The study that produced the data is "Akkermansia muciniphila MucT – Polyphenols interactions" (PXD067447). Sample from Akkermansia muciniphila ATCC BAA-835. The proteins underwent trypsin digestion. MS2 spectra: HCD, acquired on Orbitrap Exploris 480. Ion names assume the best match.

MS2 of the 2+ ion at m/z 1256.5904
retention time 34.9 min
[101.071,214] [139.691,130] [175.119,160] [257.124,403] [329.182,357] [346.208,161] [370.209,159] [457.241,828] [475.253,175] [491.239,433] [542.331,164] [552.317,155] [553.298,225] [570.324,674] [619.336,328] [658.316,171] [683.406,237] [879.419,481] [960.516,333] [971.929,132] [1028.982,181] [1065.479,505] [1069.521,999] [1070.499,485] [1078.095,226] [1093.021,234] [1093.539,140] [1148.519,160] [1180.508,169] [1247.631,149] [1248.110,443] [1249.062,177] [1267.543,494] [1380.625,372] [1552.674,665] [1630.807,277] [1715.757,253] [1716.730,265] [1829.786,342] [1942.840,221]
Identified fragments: imm. Q 101.071, y1 175.119, QQ internal 257.124, b3 329.182, LQQ internal 370.209, b4 457.241, y4 491.239, a5 542.331, b5-H2O 552.317, b5-NH3 553.298, b5 570.324, y5 619.336, b6 683.406, y7 879.419, b8 960.516, y17++ 971.929, y9 1065.479, y10 1180.508, y11 1267.543, y12 1380.625, y14 1552.674, y16 1829.786
First choice: SLQQILNYGDISDADMEKGQMR [very strong, 99%]
Monoisotopic mass: 2511.1734 Da
Precursor mass error: -2.8 ppm
Intensity explained: 62%
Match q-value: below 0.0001
Protein's organism: Akkermansia muciniphila
Measured neutral mass: 2511.166 Da